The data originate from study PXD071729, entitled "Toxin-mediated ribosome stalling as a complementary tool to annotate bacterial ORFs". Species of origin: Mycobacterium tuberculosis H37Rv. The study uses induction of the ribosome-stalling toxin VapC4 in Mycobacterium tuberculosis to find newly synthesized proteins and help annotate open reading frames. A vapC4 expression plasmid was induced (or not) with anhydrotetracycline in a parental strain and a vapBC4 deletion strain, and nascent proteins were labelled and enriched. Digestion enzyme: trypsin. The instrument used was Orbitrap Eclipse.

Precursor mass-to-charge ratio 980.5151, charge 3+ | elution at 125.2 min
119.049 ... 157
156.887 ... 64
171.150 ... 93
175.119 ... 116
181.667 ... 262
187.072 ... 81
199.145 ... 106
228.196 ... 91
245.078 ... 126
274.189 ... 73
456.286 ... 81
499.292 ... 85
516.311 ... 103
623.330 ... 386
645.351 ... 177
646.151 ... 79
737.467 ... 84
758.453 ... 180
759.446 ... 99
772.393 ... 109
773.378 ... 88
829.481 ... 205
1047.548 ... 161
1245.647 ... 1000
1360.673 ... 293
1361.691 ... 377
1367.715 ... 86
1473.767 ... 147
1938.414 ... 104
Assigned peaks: 175.119 is y1 +R, 274.189 is y2 +V, 516.311 is y4 +EI, 645.351 is y5 +E, 758.453 is y6 +I, 829.481 is y7 +A, 1047.548 is y8 +W(+31.99), 1245.647 is y10 +PT, 623.330 is y10++, 1360.673 is y11 +D, 1473.767 is y12 +L, 199.145 is b2 +VV, 456.286 is b5 +LGS, 737.467 is b8 +PLA, 1367.715 is b14, 499.292 is y4-NH3, 171.150 is a2, 187.072 is int. GE, 245.078 is int. DE
Best hit: VVLGSPLAGESLDEVLDPTW(+31.99)AIEEIVR
Certainty: high, 90%
PTMs: dioxidation on W20
Formula: C131H211N31O45
Bonds covered: 14 of 26
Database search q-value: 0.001
Taxon: Mycobacterium tuberculosis
Precursor neutral mass: 2938.523 Da